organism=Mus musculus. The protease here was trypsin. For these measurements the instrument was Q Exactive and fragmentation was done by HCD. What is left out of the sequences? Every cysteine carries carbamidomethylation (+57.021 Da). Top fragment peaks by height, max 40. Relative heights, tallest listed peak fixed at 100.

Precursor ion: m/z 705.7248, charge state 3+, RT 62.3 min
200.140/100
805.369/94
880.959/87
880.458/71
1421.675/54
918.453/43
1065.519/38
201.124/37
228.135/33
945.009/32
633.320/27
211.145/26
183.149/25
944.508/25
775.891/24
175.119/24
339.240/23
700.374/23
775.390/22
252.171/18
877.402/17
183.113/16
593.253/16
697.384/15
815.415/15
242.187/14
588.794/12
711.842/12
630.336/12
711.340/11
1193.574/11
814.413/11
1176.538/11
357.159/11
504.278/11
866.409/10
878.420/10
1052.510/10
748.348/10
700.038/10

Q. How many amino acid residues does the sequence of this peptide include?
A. A total of 18 residues.

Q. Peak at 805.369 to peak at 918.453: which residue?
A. The match is leucine or isoleucine (L/I): gap 113.084, residue mass 113.084.

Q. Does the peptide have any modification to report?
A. None to report.

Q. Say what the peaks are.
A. {"a2+": 200.14, "y7+": 805.37, "y15++ M+1": 880.96, "y15++": 880.46, "y12+": 1421.68, "y8+": 918.45, "y9+": 1065.52, "internal TV": 201.12, "b2+": 228.14, "y16++ M+1": 945.01, "y5+": 633.32, "internal PI": 211.15, "internal PI-CO": 183.15, "y16++": 944.51, "y13++ M+1": 775.89, "y1+": 175.12, "internal LKP": 339.24, "precursor-NH3+++ M+1": 700.37, "y13++": 775.39, "internal TV-H2O": 183.11, "internal LK": 242.19, "y12++ M+1": 711.84, "y12++": 711.34, "y10+": 1193.57, "internal PMQ": 357.16, "y4+": 504.28, "y6+": 748.35, "precursor-NH3+++": 700.04}

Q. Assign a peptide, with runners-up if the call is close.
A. {"NLKPIKPMQFLGDEETVR": 0.90}

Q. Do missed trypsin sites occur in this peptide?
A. It has none.